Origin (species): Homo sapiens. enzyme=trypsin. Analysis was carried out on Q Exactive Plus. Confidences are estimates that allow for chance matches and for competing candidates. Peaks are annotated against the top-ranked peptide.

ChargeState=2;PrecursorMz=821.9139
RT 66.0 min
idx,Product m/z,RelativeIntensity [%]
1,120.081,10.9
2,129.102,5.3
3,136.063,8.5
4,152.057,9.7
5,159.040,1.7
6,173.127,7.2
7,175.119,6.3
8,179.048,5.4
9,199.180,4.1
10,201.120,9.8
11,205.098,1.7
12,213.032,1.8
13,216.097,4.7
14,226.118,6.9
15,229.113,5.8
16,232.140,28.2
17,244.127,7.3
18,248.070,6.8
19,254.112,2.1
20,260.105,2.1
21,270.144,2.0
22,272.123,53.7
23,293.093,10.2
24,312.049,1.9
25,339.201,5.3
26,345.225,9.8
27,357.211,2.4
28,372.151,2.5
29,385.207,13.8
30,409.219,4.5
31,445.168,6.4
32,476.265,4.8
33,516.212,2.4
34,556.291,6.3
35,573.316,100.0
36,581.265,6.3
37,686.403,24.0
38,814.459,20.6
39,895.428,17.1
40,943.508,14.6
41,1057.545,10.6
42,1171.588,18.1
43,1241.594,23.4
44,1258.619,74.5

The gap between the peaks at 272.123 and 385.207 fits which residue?
Delta = 113.084; match: leucine or isoleucine (L/I) (residue mass 113.084).

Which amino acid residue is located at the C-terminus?
Arginine, R.

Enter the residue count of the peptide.
Number of residues: 14.

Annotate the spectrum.
- y1, 175.119
- y2, 232.140
- y3, 345.225
- y4, 476.265
- y5, 573.316
- y6, 686.403
- y7, 814.459
- y8, 943.508
- y9, 1057.545
- y10, 1171.588
- y11, 1258.619
- b1, 159.040
- b2, 272.123
- b3, 385.207
- y5-NH3, 556.291
- y11-NH3, 1241.594
- b2-H2O, 254.112
- a2, 244.127
- a3, 357.211
- int QLP, 339.201
- int NEQ, 372.151
- int SNNE, 445.168

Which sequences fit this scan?
[+43.0058]-DLISNNEQLPMLGR
Assignment confidence: 0.85

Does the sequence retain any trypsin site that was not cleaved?
Count: 0.

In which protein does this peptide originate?
HLA class II histocompatibility antigen gamma chain (CD74, P04233), residues 22 to 35.